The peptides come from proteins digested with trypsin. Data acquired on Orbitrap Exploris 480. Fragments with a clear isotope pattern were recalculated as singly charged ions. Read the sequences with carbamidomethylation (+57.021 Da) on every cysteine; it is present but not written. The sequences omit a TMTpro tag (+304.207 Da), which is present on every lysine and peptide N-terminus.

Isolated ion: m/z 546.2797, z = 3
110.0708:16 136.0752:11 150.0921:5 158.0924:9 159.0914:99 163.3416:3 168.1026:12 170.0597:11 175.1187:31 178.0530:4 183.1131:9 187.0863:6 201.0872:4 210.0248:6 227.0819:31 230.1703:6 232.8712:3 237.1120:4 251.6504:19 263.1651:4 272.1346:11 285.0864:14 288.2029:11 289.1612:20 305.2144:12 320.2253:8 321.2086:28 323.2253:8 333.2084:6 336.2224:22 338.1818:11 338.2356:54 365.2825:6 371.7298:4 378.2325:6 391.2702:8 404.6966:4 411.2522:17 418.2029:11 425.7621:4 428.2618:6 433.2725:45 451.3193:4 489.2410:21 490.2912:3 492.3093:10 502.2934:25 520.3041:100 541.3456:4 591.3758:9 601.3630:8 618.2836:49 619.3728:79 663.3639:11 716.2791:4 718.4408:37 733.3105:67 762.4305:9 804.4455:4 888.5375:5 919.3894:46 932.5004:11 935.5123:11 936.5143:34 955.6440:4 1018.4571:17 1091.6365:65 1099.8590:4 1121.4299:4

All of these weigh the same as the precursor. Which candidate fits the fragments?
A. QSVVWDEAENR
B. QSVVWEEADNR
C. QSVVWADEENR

Candidate A: QSVVWDEAENR.

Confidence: 99%
Ion assignments: y1-NH3 (158.0924) | Imm-W (159.0914) | y1 (175.1187) | int(EA) (201.0872) | y2-NH3 (272.1346) | y2 (289.1612) | intact tag (305.2144) | y3 (418.2029) | b1 (433.2725) | y4 (489.2410) | a2 (492.3093) | b2-H2O (502.2934) | b2 (520.3041) | a3 (591.3758) | b3-H2O (601.3630) | y5 (618.2836) | b3 (619.3728) | y6-NH3 (716.2791) | b4 (718.4408) | y6 (733.3105) | y7 (919.3894) | y8 (1018.4571)